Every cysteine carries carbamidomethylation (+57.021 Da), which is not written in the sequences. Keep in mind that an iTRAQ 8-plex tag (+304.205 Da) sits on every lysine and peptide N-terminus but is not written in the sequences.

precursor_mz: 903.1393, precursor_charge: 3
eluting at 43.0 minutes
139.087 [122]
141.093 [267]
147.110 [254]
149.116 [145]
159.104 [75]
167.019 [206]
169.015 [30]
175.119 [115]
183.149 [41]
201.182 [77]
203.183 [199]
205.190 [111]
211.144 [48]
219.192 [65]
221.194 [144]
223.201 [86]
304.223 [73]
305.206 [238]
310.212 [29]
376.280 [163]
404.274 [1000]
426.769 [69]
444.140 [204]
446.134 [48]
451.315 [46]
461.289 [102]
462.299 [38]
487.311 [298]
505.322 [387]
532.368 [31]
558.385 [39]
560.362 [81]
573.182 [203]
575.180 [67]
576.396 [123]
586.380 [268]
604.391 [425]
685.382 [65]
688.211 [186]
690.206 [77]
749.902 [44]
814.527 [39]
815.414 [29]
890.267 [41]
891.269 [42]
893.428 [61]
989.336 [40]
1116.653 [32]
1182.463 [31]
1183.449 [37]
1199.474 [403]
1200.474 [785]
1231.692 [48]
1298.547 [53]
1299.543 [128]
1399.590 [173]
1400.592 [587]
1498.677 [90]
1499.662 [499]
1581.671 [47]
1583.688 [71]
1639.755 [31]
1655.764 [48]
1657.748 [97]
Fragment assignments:
451.32	y1
426.77	b2²⁺
685.38	b7²⁺
749.90	b8²⁺
815.41	b9²⁺
Top candidate: KDMLTGDEMFTDTYK, 0.40; another sequence or form, 0.60

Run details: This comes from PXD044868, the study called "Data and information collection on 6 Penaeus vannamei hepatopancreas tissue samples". The sample comes from Penaeus vannamei. Sample conditions: material: hepatopancreas; treatment: white spot syndrome virus infection; time: 12 h post infection. Proteins were digested with trypsin. Instrument used: Q Exactive HF.